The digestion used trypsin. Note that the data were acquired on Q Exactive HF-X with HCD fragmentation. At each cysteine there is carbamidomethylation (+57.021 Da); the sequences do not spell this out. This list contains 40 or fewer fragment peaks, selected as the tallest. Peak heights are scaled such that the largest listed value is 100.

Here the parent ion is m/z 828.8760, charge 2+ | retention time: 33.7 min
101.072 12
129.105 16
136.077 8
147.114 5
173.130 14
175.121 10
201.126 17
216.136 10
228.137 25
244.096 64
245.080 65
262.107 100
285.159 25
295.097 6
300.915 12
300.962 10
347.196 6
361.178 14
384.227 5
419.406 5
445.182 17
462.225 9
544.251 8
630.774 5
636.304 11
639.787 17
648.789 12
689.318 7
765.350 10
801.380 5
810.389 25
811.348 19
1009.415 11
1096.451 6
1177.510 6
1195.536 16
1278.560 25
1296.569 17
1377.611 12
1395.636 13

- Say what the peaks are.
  {"y2": 262.107, "y3": 361.178, "y4": 462.225, "b2": 216.136, "b5": 636.304, "b6": 765.350, "b8": 1009.415, "b9": 1096.451, "b10": 1195.536, "b11": 1296.569, "b11²⁺": 648.789, "b12": 1395.636, "y2-H2O": 244.096, "y2-NH3": 245.080, "b10-H2O": 1177.510, "b11-H2O": 1278.560, "b11-H2O²⁺": 639.787, "b12-H2O": 1377.611, "b12-H2O²⁺": 689.318, "internal-VT-CO": 173.130, "internal-VT": 201.126, "internal-VQ": 228.137, "imm. Q": 101.072, "imm. Y": 136.077}

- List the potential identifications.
  SKEQYEEDSVTVQD
Conf.: confident

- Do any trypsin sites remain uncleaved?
  1, located after K2.

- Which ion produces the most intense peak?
  At m/z 262.107: y2, corresponding to the last 2 residues (QD), charge 1+.